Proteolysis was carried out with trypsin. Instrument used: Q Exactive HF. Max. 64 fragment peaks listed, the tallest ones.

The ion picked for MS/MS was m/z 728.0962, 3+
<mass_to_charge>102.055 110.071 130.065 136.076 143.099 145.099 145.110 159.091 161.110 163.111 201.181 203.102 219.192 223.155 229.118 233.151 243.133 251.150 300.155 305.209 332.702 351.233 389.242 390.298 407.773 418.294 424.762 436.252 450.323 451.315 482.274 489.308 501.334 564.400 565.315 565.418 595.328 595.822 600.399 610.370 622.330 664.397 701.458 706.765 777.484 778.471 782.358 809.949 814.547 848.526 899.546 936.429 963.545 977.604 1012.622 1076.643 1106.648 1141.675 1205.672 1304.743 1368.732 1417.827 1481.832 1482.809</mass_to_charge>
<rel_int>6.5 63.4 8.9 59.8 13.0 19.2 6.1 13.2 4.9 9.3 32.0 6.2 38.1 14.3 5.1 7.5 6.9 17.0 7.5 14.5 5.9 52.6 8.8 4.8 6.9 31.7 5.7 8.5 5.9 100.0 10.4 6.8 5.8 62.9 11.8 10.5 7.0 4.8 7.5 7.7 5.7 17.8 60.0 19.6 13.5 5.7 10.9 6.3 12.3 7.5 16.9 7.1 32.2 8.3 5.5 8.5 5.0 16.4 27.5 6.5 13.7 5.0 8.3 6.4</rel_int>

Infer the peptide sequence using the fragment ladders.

In neutral form, the 3+ precursor at m/z 728.0962 has a mass of 2181.267 Da.

y series, C-terminal end first, starting from the mass of water plus a proton (19.018):
y1 451.315: +432.297 = K(+304.21)
y2 564.400: +113.085 = L/I
y3 701.458: +137.058 = H
y4 814.547: +113.089 = L/I
y5 977.604: +163.057 = Y
y6 1106.648: +129.044 = E
Delta mass, final y ion to intact peptide (MH+): 1075.63 = a gap that this step does not resolve

From a start of one proton (1.007), the b ions read from the N-terminal end:
b1 418.294: +417.287 = L/I with the terminal +304.21
b3 664.397: +246.103 = possibly M(+15.99) + V (order not shown)
b4 777.484: +113.087 = L/I
b5 848.526: +71.042 = A
b6 963.545: +115.019 = D
b7 1076.643: +113.098 = L/I
b8 1205.672: +129.029 = E
b9 1368.732: +163.060 = Y
b10 1481.832: +113.100 = L/I
How far from the last b ion to MH+ minus water? 682.43 = a gap that this step does not resolve

So far the sequence reads [iTRAQ8plex]-L<246.103>LADLEYLHLK[iTRAQ8plex], with masses in place of the unread parts. Leu and Ile weigh the same, so both are written L.

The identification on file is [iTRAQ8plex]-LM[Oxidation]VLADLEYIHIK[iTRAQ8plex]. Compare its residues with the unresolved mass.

246.103: M[Oxidation]V, 246.104 by calculation
The whole peptide comes to 2181.269 Da, against 2181.267 measured.

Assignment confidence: high, 99%
Annotated peaks:
* 102.06 = immonium E
* 110.07 = immonium H
* 136.08 = immonium Y
* 223.16 = internal IH-CO
* 229.12 = internal DL
* 243.13 = internal LE
* 251.15 = internal IH
* 300.16 = internal LAD
* 305.21 = whole tag
* 351.23 = y3(2+)
* 390.30 = a1
* 407.77 = y4(2+)
* 418.29 = b1
* 451.32 = y1
* 489.31 = y5(2+)
* 501.33 = b2-CH4SO
* 564.40 = y2
* 600.40 = b3-CH4SO
* 610.37 = y7(2+)
* 664.40 = b3
* 701.46 = y3
* 706.77 = parent-CH4SO(3+)
* 777.48 = b4
* 809.95 = b11(2+)
* 814.55 = y4
* 848.53 = b5
* 899.55 = b6-CH4SO
* 963.55 = b6
* 977.60 = y5
* 1076.64 = b7
* 1106.65 = y6
* 1141.68 = b8-CH4SO
* 1205.67 = b8
* 1304.74 = b9-CH4SO
* 1368.73 = b9
* 1417.83 = b10-CH4SO
* 1481.83 = b10